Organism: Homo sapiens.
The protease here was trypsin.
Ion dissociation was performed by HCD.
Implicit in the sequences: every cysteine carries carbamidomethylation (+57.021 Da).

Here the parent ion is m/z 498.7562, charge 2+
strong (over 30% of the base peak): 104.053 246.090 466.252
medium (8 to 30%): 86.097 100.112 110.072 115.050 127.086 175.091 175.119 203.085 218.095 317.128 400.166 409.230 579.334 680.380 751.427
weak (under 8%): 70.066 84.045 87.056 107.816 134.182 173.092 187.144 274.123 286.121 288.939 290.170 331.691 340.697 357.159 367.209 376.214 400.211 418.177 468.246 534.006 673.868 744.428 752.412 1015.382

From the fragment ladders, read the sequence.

The precursor is at m/z 498.7562, its charge is 2+, and its neutral mass is 995.498 Da.

y ladder, read from the C-terminal end, beginning with water plus a proton (19.018):
y1 175.119: +156.101 = R
y3 409.230: +234.111 = a gap consistent with A + Y, or F + S, or H + P
y4 466.252: +57.022 = G
y5 579.334: +113.082 = L/I
y6 680.380: +101.046 = T
y7 751.427: +71.047 = A
Remainder from the last y ion to MH+: 245.08 = a gap consistent with M + N

b series from the N-terminal end, starting value H+ (1.007):
b 115.050: +114.043 = possibly N, or G + G
b 246.090: +131.040 = M
b 317.128: +71.038 = A
b 418.177: +101.049 = T

Putting the steps together: <gap 114.043>MATLG<gap 234.111>R. This is not a full sequence. L is written for L/I.

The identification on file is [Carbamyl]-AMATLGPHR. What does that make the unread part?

114.043 = [Carbamyl]-A (calculated 114.043)
234.111 = PH (calculated 234.112)
Calculated mass 995.497 Da; observed 995.498 Da.

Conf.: very high
Peak labels:
175.119 → y1
409.230 → y3
466.252 → y4
579.334 → y5
290.170 → y5(2+)
680.380 → y6
340.697 → y6(2+)
751.427 → y7
376.214 → y7(2+)
115.050 → b1
246.090 → b2
317.128 → b3
418.177 → b4
331.691 → y6-H2O(2+)
367.209 → y7-H2O(2+)
400.166 → b4-H2O
87.056 → a1
218.095 → a2
173.092 → internal AT
175.091 → internal MA-CO
203.085 → internal MA
70.066 → immonium P
86.097 → immonium L/I
104.053 → immonium M
110.072 → immonium H